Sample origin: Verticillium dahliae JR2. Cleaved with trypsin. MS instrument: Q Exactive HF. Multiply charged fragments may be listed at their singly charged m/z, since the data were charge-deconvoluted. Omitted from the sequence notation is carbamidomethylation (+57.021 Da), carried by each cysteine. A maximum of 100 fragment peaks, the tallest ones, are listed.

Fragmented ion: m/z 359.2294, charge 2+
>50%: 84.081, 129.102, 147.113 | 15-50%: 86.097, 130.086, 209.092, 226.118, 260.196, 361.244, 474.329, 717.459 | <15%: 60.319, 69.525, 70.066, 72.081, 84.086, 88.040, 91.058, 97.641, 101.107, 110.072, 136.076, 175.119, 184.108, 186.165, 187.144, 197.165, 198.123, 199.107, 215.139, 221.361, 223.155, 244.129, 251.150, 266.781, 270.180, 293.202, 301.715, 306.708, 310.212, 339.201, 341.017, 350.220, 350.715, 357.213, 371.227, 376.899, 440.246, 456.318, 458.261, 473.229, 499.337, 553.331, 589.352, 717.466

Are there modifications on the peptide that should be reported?
None to report.

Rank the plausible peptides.
  VGSLTIK (probable)

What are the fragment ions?
147.11 [y1]; 260.20 [y2]; 361.24 [y3]; 474.33 [y4]; 244.13 [b3]; 357.21 [b4]; 458.26 [b5]; 130.09 [y1-NH3]; 456.32 [y4-H2O]; 226.12 [b3-H2O]; 339.20 [b4-H2O]; 440.25 [b5-H2O]; 553.33 [b6-H2O]; 129.10 [a2]; 350.22 [p-H2O^2]; 350.72 [p-NH3^2]; 187.14 [int LT-CO]; 215.14 [int LT]; 72.08 [Imm-V]; 84.08 [Imm-K-NH3]; 86.10 [Imm-L/I]; 101.11 [Imm-K]

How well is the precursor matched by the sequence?
The theoretical m/z is 359.2289, which gives an error of +1.4 ppm.

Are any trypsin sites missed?
It has none.

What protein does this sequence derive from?
Ribosomal protein (BJF96_g1783, A0A2J8DSQ3), residues 201 to 207.